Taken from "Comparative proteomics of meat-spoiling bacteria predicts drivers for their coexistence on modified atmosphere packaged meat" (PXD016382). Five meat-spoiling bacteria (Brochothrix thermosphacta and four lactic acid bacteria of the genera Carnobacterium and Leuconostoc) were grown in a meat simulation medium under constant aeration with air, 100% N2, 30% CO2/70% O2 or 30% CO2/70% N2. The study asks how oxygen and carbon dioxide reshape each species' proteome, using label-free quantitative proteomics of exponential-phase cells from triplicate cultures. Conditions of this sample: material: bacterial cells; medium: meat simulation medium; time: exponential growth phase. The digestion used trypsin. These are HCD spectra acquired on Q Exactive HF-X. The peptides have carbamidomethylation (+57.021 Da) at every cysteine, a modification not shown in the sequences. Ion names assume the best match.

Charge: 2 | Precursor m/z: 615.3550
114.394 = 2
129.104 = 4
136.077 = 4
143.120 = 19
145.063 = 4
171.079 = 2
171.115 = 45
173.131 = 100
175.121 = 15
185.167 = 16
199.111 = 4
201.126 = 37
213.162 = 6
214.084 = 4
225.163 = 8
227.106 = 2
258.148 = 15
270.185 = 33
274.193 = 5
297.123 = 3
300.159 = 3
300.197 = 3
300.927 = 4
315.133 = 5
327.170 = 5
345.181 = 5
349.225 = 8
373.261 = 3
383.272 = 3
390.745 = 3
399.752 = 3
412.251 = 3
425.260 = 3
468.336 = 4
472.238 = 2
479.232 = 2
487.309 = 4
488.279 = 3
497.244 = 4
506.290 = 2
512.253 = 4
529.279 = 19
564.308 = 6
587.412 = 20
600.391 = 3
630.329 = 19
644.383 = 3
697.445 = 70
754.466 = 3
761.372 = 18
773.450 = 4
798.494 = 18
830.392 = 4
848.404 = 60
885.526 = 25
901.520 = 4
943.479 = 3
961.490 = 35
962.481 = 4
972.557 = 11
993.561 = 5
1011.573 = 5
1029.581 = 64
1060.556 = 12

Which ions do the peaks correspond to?
175.121 = y1; 274.193 = y2; 373.261 = y3; 487.309 = y4; 600.391 = y5; 697.445 = y6; 349.225 = y6++; 798.494 = y7; 399.752 = y7++; 885.526 = y8; 972.557 = y9; 1029.581 = y10; 201.126 = b2; 258.148 = b3; 345.181 = b4; 390.745 = y7-H2O++; 1011.573 = y10-H2O; 506.290 = y10-H2O++; 327.170 = b4-H2O; 173.131 = a2; 145.063 = int(GS); 199.111 = int(TP)

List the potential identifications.
SLGSSTPINVVR
ID confidence: 99%
Likely also present: AVVLSMTPQER/2 at m/z 615.83, with 171.115 = b2; 270.185 = b3; 383.272 = b4; 529.279 = y4; 630.329 = y5; 761.372 = y6; 848.404 = y7; 961.490 = y8; 1060.556 = y9